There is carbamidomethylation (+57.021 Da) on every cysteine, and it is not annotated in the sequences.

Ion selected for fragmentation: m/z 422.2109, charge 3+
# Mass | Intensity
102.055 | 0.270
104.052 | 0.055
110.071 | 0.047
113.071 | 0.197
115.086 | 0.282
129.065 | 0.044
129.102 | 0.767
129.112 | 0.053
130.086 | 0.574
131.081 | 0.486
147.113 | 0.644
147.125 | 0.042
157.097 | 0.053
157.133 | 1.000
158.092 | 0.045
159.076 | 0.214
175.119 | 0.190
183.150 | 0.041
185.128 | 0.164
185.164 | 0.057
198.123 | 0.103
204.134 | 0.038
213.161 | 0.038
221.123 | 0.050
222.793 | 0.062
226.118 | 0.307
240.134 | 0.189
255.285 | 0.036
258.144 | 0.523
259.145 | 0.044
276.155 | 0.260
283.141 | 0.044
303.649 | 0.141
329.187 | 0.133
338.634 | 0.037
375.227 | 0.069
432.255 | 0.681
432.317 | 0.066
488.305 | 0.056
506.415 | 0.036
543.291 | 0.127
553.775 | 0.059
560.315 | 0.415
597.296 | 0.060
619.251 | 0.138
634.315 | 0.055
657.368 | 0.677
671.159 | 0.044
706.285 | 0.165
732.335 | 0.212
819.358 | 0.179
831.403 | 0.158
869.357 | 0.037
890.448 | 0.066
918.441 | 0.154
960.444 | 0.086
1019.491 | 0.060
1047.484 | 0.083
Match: ASSMREDLVEK - 0.99
Modifications: none
Chemical formula: C51H89N15O20S
Mass error: -1.6 ppm
Bonds covered: 6 of 10
Observed mass: 1263.611 Da
What each peak is: 102.055 (imm(E)), 104.052 (imm(M)), 129.102 (y1-H2O), 129.112 (imm(R)), 130.086 (y1-NH3), 131.081 (a2), 147.113 (y1), 159.076 (b2), 258.144 (y2-H2O), 276.155 (y2), 375.227 (y3), 488.305 (y4), 553.775 (y9²⁺), 597.296 (y10²⁺)

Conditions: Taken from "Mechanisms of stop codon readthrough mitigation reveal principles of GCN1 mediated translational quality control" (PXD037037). Organisms in this study: Caenorhabditis elegans and Homo sapiens. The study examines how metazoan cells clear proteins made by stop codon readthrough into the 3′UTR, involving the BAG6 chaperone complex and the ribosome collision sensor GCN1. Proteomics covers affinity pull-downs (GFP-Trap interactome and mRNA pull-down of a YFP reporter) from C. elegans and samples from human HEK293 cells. enzyme=trypsin. Setup: Q Exactive HF, HCD.